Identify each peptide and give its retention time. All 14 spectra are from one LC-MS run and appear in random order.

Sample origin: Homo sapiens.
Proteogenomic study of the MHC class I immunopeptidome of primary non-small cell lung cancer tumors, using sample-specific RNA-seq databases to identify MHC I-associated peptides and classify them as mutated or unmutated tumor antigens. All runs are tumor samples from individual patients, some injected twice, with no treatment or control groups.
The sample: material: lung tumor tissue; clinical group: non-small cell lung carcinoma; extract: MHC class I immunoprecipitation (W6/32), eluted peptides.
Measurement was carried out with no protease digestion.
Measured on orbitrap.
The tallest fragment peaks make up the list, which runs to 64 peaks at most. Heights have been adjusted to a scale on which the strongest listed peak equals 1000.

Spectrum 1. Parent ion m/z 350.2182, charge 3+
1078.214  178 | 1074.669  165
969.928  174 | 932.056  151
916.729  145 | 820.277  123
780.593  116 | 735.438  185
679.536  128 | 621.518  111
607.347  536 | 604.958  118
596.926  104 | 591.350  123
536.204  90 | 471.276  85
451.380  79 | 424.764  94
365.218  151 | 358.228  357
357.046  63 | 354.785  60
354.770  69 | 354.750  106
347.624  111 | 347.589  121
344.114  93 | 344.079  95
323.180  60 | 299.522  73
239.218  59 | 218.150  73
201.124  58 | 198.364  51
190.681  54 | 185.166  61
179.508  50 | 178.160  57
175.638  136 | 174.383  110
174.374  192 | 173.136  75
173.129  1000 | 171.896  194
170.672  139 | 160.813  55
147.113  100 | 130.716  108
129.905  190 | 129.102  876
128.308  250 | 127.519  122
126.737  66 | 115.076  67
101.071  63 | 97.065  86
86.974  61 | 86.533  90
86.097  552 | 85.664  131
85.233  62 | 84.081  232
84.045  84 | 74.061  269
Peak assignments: 147.113 -> y1; 74.061 -> y1²⁺; 218.150 -> y2; 365.218 -> y3; 607.347 -> y5; 735.438 -> y6; 424.764 -> y7²⁺; 201.124 -> b2; 129.102 -> y1-H2O; 173.129 -> a2; 84.045 -> imm E-H2O; 84.081 -> imm K-NH3; 86.097 -> imm L/I
Possible identities:
1. TVLKEIFAK: 98%
RT: 67.6 min

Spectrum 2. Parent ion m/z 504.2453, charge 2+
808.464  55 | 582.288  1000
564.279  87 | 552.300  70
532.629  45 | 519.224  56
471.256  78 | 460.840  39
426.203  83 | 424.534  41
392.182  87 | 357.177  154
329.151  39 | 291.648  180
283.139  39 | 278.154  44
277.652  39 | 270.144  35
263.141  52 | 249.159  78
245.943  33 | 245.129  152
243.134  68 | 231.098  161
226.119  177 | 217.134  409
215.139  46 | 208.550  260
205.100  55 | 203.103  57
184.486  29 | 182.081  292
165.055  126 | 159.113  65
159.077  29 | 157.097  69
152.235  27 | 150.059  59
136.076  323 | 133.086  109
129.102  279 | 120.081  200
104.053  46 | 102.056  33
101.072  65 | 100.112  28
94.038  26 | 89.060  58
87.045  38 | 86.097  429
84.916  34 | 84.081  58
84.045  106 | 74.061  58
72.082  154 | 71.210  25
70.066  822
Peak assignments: 182.081 -> y1; 329.151 -> y2; 426.203 -> y3; 270.144 -> b3; 357.177 -> b4; 582.288 -> b6; 564.279 -> b6-H2O; 74.061 -> a1; 159.077 -> AS internal; 217.134 -> PF-CO internal; 226.119 -> PQ internal; 245.129 -> PF internal; 70.066 -> imm P; 84.045 -> imm Q-NH3; 101.072 -> imm Q; 120.081 -> imm F; 136.076 -> imm Y
Possible identities:
1. TPASPQPFY: 99%
RT: 59.8 min

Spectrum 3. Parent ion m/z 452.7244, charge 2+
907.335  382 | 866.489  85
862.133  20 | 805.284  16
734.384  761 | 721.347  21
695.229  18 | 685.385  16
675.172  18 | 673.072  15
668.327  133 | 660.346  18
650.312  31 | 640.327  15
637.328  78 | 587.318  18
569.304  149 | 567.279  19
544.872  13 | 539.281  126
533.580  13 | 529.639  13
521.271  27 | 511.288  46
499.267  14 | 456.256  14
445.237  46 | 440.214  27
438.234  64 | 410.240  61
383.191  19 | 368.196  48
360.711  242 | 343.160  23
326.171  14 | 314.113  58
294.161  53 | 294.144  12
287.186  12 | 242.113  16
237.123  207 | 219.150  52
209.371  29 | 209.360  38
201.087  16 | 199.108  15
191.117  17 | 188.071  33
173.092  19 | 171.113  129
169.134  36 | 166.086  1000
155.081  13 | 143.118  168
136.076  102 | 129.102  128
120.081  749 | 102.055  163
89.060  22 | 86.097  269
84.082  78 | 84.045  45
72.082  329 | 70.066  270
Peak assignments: 166.086 -> y1; 237.123 -> y2; 199.108 -> b2; 343.160 -> b4; 440.214 -> b5; 539.281 -> b6; 668.327 -> b7; 521.271 -> b6-H2O; 650.312 -> b7-H2O; 721.347 -> b8-H2O; 171.113 -> a2; 511.288 -> a6; 640.327 -> a7; 155.081 -> GP internal; 173.092 -> EA-CO internal; 201.087 -> EA internal; 242.113 -> PSG internal; 326.171 -> PVE internal; 383.191 -> GPVE internal; 438.234 -> PSGPV internal; 567.279 -> PSGPVE internal; 70.066 -> imm P; 72.082 -> imm V; 84.045 -> imm E-H2O; 102.055 -> imm E; 120.081 -> imm F
Possible identities:
1. TPSGPVEAF: 99%
RT: 61.8 min

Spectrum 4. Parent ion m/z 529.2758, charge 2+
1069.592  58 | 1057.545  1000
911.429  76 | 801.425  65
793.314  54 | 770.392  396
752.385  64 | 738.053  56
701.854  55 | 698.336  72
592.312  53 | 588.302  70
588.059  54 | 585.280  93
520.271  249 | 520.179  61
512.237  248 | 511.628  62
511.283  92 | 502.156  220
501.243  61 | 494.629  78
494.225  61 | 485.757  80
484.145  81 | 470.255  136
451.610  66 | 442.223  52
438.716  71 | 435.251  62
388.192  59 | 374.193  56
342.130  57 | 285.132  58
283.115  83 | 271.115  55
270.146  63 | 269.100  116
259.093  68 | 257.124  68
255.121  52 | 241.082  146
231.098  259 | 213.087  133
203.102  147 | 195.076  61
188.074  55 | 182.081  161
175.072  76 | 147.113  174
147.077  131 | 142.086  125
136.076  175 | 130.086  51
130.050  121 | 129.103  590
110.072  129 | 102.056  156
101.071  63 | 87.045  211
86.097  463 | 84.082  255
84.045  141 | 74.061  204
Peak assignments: 147.113 -> y1; 470.255 -> y3; 585.280 -> y4; 770.392 -> y6; 485.757 -> y8²⁺; 175.072 -> b2; 588.302 -> b6; 911.429 -> b8; 129.103 -> y1-H2O; 130.086 -> y1-NH3; 752.385 -> y6-H2O; 270.146 -> b3-H2O; 147.077 -> a2; 520.271 -> parent-H2O²⁺; 1057.545 -> parent; 84.082 -> imm K-NH3; 86.097 -> imm L/I; 110.072 -> imm H
Possible identities:
1. SSLGKDWHK: 99%
RT: 24.9 min

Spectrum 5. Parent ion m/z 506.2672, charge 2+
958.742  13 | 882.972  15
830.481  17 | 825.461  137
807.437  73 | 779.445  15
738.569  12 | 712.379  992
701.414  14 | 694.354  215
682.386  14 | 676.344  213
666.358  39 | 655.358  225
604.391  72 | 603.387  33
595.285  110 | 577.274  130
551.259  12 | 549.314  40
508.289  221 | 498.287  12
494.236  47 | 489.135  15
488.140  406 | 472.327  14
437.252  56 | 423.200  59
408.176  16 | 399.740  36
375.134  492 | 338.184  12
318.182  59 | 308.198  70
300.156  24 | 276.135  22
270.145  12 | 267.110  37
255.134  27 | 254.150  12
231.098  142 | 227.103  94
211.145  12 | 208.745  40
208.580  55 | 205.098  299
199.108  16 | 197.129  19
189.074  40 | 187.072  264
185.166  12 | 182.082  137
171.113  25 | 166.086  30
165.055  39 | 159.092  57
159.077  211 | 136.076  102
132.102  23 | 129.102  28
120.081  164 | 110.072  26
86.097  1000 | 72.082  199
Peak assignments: 182.082 -> y1; 338.184 -> y2; 437.252 -> y3; 508.289 -> y4; 655.358 -> y5; 712.379 -> y6; 825.461 -> y7; 187.072 -> b2; 300.156 -> b3; 159.077 -> a2; 171.113 -> LG internal; 205.098 -> GF internal; 276.135 -> GFA internal; 318.182 -> LGF internal; 72.082 -> imm V; 86.097 -> imm L/I; 120.081 -> imm F; 136.076 -> imm Y
Possible identities:
1. DALGFAVRY: 99%
RT: 79.5 min

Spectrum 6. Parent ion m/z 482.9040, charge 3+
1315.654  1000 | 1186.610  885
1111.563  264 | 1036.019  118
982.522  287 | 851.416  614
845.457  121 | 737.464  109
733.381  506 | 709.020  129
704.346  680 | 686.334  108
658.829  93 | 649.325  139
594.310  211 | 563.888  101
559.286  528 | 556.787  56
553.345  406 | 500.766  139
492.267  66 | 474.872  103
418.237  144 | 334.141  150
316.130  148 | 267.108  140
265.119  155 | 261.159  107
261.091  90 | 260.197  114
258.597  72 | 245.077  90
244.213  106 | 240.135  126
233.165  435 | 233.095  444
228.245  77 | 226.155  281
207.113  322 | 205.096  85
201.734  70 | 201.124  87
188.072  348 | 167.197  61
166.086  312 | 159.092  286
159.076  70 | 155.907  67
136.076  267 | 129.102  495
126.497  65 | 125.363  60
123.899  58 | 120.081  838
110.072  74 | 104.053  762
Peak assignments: 205.096 -> y1; 334.141 -> y2; 982.522 -> y7; 1186.610 -> y9; 1315.654 -> y10; 261.091 -> b2; 316.130 -> y2-H2O; 556.787 -> y8-NH3²⁺; 649.325 -> y10-H2O²⁺; 233.095 -> a2; 233.165 -> FL-CO internal; 261.159 -> FL internal; 267.108 -> HE internal; 104.053 -> imm M; 110.072 -> imm H; 120.081 -> imm F; 159.092 -> imm W
Possible identities:
1. MEGFLNRKHEW: 99%
RT: 63.3 min

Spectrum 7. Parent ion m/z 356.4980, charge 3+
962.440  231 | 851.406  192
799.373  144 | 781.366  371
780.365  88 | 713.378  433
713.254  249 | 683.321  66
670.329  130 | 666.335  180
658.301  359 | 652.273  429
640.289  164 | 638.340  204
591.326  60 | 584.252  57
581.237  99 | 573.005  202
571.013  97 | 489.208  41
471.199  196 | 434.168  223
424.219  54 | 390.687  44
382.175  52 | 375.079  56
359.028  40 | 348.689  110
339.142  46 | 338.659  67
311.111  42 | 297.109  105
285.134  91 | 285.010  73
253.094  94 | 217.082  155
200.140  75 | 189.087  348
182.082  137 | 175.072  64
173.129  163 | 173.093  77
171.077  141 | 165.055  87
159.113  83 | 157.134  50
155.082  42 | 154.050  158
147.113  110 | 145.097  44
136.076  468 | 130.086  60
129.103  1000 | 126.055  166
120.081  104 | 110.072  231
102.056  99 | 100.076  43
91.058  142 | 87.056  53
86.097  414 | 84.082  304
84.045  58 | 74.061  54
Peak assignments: 182.082 -> y1; 297.109 -> y2; 434.168 -> y3; 581.237 -> y4; 652.273 -> y5; 780.365 -> y6; 390.687 -> y6²⁺; 851.406 -> y7; 217.082 -> b2; 382.175 -> y6-NH3²⁺; 962.440 -> y8-H2O; 189.087 -> a2; 471.199 -> AFHD internal; 84.045 -> imm E-H2O; 84.082 -> imm K-NH3; 102.056 -> imm E; 110.072 -> imm H; 120.081 -> imm F; 136.076 -> imm Y
Possible identities:
1. SEAKAFHDY: 99%
RT: 32.6 min

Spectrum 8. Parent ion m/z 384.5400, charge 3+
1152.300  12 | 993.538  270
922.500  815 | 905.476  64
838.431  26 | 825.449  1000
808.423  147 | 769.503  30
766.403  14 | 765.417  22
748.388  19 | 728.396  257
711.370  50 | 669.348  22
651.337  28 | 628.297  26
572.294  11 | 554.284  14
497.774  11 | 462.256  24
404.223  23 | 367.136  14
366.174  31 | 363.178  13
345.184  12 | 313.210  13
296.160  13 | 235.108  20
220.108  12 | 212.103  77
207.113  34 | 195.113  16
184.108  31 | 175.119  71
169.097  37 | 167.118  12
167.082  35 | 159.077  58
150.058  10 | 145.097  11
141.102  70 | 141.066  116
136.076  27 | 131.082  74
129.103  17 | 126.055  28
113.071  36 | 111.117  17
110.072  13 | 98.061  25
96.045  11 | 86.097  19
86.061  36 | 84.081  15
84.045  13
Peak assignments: 175.119 -> y1; 728.396 -> y5; 825.449 -> y6; 922.500 -> y7; 993.538 -> y8; 159.077 -> b2; 313.210 -> y2-H2O; 711.370 -> y5-NH3; 808.423 -> y6-NH3; 905.476 -> y7-NH3; 141.066 -> b2-H2O; 212.103 -> b3-H2O; 131.082 -> a2; 141.102 -> AP-CO internal; 167.118 -> PP-CO internal; 169.097 -> AP internal; 195.113 -> PP internal; 554.284 -> PNWR internal; 651.337 -> PPNWR internal; 748.388 -> PPPNWR internal
Possible identities:
1. GTAPPPNWRR: 99%
RT: 29.4 min

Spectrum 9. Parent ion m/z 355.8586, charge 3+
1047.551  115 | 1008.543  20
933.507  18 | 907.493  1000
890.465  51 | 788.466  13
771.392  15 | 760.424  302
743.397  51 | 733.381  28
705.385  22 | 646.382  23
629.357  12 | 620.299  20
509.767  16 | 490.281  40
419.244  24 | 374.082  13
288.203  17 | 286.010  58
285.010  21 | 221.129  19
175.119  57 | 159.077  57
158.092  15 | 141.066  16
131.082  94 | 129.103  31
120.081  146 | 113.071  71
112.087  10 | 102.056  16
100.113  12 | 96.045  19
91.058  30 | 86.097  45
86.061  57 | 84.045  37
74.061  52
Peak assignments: 175.119 -> y1; 288.203 -> y2; 419.244 -> y3; 490.281 -> y4; 646.382 -> y5; 760.424 -> y6; 907.493 -> y7; 1008.543 -> y8; 159.077 -> b2; 158.092 -> y1-NH3; 629.357 -> y5-NH3; 743.397 -> y6-NH3; 890.465 -> y7-NH3; 141.066 -> b2-H2O; 131.082 -> a2; 74.061 -> imm T; 86.097 -> imm L/I; 112.087 -> imm R-NH3; 120.081 -> imm F
Possible identities:
1. GTFNRAMLR: 99%
RT: 44.6 min

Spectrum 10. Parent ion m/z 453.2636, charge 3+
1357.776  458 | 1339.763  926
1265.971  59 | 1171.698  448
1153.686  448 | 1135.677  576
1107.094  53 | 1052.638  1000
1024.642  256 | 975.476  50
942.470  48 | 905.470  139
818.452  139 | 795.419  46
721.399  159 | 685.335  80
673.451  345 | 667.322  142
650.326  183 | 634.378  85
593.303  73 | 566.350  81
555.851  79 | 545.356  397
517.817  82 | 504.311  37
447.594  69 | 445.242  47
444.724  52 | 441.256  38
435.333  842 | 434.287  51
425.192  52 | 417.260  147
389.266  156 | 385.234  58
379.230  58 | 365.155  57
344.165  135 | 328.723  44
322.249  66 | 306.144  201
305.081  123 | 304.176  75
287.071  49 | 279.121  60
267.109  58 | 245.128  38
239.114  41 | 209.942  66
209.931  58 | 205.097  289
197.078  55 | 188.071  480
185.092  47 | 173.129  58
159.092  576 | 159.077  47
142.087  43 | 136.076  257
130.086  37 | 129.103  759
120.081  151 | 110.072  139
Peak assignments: 205.097 -> y1; 306.144 -> y2; 685.335 -> y5; 304.176 -> b2; 417.260 -> b3; 545.356 -> b4; 673.451 -> b5; 1052.638 -> b8; 1153.686 -> b9; 425.192 -> y3-H2O; 667.322 -> y5-H2O; 795.419 -> y6-H2O; 517.817 -> b8-H2O²⁺; 1135.677 -> b9-H2O; 389.266 -> a3; 1024.642 -> a8; 1357.776 -> parent; 239.114 -> HT internal; 267.109 -> EH internal; 110.072 -> imm H; 120.081 -> imm F; 159.092 -> imm W
Possible identities:
1. RFIKKLEHTW: 99%
RT: 47.1 min

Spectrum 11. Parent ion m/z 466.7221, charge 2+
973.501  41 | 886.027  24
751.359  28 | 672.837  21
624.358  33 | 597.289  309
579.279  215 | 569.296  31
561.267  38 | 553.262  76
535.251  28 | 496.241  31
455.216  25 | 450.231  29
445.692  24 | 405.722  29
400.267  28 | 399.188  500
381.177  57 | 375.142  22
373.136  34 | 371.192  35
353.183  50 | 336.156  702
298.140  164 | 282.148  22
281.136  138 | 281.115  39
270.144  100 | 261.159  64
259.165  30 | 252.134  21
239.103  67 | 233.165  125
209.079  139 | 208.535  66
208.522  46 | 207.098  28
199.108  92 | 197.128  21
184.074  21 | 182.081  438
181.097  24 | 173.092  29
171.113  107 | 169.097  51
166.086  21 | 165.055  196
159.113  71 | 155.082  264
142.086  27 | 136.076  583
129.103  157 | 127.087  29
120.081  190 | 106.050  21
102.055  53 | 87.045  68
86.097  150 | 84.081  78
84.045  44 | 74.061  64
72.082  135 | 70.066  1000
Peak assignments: 182.081 -> y1; 239.103 -> y2; 336.156 -> y3; 199.108 -> b2; 270.144 -> b3; 399.188 -> b4; 496.241 -> b5; 597.289 -> b6; 751.359 -> b8; 181.097 -> b2-H2O; 252.134 -> b3-H2O; 381.177 -> b4-H2O; 579.279 -> b6-H2O; 74.061 -> a1; 171.113 -> a2; 371.192 -> a4; 569.296 -> a6; 127.087 -> PG-CO internal; 155.082 -> PG internal; 169.097 -> PA internal; 298.140 -> PAE internal; 353.183 -> PTPG internal; 70.066 -> imm P; 84.045 -> imm E-H2O; 102.055 -> imm E; 136.076 -> imm Y
Possible identities:
1. TPAEPTPGY: 99%
RT: 36.4 min

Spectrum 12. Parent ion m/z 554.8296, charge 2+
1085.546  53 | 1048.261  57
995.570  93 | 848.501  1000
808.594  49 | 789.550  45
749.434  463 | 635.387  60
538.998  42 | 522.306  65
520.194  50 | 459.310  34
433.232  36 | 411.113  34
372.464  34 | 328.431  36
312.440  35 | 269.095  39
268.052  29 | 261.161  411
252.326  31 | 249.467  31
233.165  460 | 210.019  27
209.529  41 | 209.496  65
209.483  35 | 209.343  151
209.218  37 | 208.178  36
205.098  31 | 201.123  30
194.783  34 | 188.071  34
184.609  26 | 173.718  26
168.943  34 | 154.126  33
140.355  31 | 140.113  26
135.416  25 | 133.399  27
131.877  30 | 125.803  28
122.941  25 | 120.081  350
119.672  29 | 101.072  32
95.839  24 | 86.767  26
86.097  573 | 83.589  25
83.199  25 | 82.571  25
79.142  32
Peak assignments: 522.306 -> y4; 635.387 -> y5; 749.434 -> y6; 848.501 -> y7; 995.570 -> y8; 261.161 -> b2; 233.165 -> a2; 201.123 -> TV internal; 86.097 -> imm L/I; 120.081 -> imm F
Possible identities:
1. IFVNLTVRF: 99%
RT: 103.3 min

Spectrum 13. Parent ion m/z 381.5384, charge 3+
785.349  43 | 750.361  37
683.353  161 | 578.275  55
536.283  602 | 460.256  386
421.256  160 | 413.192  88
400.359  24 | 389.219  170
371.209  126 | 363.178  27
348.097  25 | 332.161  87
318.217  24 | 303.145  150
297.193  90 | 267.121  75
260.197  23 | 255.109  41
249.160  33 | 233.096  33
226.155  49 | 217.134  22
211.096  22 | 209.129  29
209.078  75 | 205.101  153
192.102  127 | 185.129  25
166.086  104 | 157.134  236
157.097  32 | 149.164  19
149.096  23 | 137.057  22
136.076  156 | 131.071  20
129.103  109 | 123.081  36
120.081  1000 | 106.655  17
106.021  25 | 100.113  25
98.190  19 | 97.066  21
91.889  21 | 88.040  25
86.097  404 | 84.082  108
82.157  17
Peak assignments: 166.086 -> y1; 421.256 -> y3; 536.283 -> y4; 683.353 -> y5; 226.155 -> b2; 389.219 -> b3; 460.256 -> b4; 209.129 -> b2-NH3; 371.209 -> b3-H2O; 332.161 -> PYA internal; 750.361 -> PYAFDR internal; 84.082 -> imm K-NH3; 88.040 -> imm D; 120.081 -> imm F; 136.076 -> imm Y
Possible identities:
1. KPYAFDRVF: 99%
RT: 74.4 min

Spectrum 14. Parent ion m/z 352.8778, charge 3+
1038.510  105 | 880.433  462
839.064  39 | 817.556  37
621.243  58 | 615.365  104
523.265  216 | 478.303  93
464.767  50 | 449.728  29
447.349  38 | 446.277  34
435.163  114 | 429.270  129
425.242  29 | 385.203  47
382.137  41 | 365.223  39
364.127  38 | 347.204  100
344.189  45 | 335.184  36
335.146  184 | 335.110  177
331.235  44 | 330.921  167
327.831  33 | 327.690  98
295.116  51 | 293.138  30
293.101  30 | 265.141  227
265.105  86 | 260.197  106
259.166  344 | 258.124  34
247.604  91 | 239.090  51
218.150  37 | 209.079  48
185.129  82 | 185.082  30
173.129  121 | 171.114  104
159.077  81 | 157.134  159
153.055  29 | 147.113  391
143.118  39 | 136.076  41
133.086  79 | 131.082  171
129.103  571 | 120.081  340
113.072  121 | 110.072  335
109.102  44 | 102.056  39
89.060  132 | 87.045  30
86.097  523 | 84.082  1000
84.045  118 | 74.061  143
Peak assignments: 147.113 -> y1; 74.061 -> y1²⁺; 218.150 -> y2; 331.235 -> y3; 478.303 -> y4; 615.365 -> y5; 464.767 -> y8²⁺; 129.103 -> y1-H2O; 425.242 -> b4-NH3; 347.204 -> parent-NH3³⁺; 84.045 -> imm E-H2O; 84.082 -> imm K-NH3; 86.097 -> imm L/I; 102.056 -> imm E; 110.072 -> imm H; 120.081 -> imm F
Possible identities:
1. KLAEHFLAK: 99%
RT: 38.8 min